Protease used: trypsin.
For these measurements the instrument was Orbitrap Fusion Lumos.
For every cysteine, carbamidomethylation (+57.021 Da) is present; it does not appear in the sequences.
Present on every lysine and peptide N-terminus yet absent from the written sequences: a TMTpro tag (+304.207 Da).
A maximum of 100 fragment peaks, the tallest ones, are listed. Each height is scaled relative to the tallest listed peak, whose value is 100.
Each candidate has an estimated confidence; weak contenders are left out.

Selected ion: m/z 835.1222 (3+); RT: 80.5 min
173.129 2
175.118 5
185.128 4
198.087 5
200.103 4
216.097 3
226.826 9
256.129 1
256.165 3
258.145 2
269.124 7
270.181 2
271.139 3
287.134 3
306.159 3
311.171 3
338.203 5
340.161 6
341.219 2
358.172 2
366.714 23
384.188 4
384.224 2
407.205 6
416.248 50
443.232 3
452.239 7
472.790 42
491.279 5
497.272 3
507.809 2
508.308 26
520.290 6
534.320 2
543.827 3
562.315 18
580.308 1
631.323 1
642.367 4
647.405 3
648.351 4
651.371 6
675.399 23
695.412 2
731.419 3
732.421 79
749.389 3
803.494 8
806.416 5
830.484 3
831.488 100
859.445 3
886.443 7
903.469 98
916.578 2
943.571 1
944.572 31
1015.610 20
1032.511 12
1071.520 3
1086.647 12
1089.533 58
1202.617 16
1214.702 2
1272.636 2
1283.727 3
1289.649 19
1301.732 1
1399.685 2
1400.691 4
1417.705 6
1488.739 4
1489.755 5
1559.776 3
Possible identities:
- GEAIGVIAAQSIGEPGTQLTMR: very strong, 99%
Elemental formula: C101[13C]7H184N28[15N]2O35S
Monoisotopic mass: 2502.3437 Da
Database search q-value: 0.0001
Order taken from the database: G1-E2
Assigned peaks: 175.118 y1 | 185.128 AI internal | 198.087 QS-18 internal | 200.103 AQ internal | 216.097 QS internal | 256.129 PGT internal | 256.165 IAA internal | 258.145 SIG internal | 269.124 AQS-18 internal | 270.181 IGV internal | 271.139 AAQ internal | 287.134 AQS internal | 306.159 y2 | 341.219 AIGV internal | 358.172 AAQS internal | 384.188 PGTQ internal | 384.224 IAAQ internal | 407.205 y3 | 443.232 y8-18^2 | 452.239 y8^2 | 491.279 b2 | 497.272 PGTQL internal | 520.290 y4 | 534.320 a3 | 562.315 b3 | 631.323 y5-17 | 647.405 a4 | 648.351 y5 | 675.399 b4 | 732.421 b5 | 749.389 y6 | 803.494 a6 | 806.416 y7 | 831.488 b6 | 886.443 y8-17 | 903.469 y8 | 916.578 a7 | 944.572 b7 | 1015.610 b8 | 1032.511 y9 | 1071.520 y10-18 | 1086.647 b9 | 1089.533 y10 | 1202.617 y11 | 1214.702 b10 | 1283.727 b11-18 | 1289.649 y12 | 1301.732 b11 | 1399.685 y13-18 | 1400.691 y13-17 | 1417.705 y13 | 1488.739 y14 | 1559.776 y15